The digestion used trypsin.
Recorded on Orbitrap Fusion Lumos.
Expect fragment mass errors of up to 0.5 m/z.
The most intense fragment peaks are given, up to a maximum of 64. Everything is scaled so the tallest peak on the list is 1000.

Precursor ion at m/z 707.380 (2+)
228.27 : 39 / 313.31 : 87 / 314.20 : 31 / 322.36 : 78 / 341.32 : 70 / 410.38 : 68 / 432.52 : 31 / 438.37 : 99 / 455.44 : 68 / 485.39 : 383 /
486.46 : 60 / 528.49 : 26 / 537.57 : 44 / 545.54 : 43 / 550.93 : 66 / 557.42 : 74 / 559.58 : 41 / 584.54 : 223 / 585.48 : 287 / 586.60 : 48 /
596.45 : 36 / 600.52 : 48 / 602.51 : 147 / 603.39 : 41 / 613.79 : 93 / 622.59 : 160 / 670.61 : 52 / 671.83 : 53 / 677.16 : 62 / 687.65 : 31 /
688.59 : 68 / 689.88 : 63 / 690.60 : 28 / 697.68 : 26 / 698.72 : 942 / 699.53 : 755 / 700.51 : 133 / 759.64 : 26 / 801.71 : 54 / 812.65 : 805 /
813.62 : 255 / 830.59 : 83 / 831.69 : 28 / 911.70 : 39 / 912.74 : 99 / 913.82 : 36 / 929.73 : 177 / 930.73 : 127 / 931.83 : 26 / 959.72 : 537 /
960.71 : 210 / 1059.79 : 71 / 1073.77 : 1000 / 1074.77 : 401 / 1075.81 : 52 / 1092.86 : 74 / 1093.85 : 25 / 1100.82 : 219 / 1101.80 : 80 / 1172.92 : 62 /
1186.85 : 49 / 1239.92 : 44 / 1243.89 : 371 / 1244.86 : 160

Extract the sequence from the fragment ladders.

The precursor ion (m/z 707.380, charge 2+) has a neutral mass of 1412.745 Da.

y ladder (C-terminus first), start = water + proton (19.018):
y2 322.36: +303.34 = possibly F + R, or M(+15.99) + R (order not shown)
y3 485.39: +163.03 = Y
y4 584.54: +99.15 = V
y6 812.65: +228.11 = possibly D + L/I, or E + V, or M + P, or N + N (order not shown)
y7 959.72: +147.07 = F
y8 1073.77: +114.05 = N
y9 1186.85: +113.08 = L/I
y10 1243.89: +57.04 = G
Final y -> MH+: 169.86 = possibly A + V, or G + L/I (order not shown)

b ladder, read from the N-terminal end, beginning with a proton (1.007):
b? 228.27: +227.26 = possibly A + R, or K/Q + V, or L/I + N (order not shown)
b? 341.32: +113.05 = L/I
b? 455.44: +114.12 = N
b? 602.51: +147.07 = F
b? 830.59: +228.08 = possibly D + L/I, or E + V, or M + P, or N + N (order not shown)
b? 929.73: +99.14 = V
b? 1092.86: +163.13 = Y
b? 1239.92: +147.06 = F
Mass difference, last b ion to MH+ minus H2O: 155.82 = R

What the steps support is {169.86}GLNF{228.08}VYFR; they leave the rest open. Read L as L or I.

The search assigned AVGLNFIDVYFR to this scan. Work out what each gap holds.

Gap 169.86 -> AV (170.106)
Gap 228.08 -> ID (228.111)
Whole peptide: calculated 1412.745 Da, measured 1412.745.

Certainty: 99%
Matched peaks:
1073.77: y8
698.72: prec-H2O(2+)
812.65: y6
959.72: y7
1074.77: y8 13C
485.39: y3
1243.89: y10
585.48: b6-NH3
584.54: y4
960.71: y7 13C
929.73: b9
622.59: y10(2+)
1244.86: y10 13C
602.51: b6
930.73: b9 13C
438.37: b5-NH3
912.74: b9-NH3
613.79: y10-H2O(2+)
313.31: a4
830.59: b8
322.36: y2
1092.86: b10
341.32: b4
455.44: b5
486.46: y3 13C
1186.85: y9
586.60: b6-NH3 13C
1239.92: b11
537.57: y8(2+)
603.39: b6 13C
228.27: b3
911.70: b9-H2O
913.82: b9-NH3 13C
687.65: a7
831.69: b8 13C
697.68: b7-H2O
1093.85: b10 13C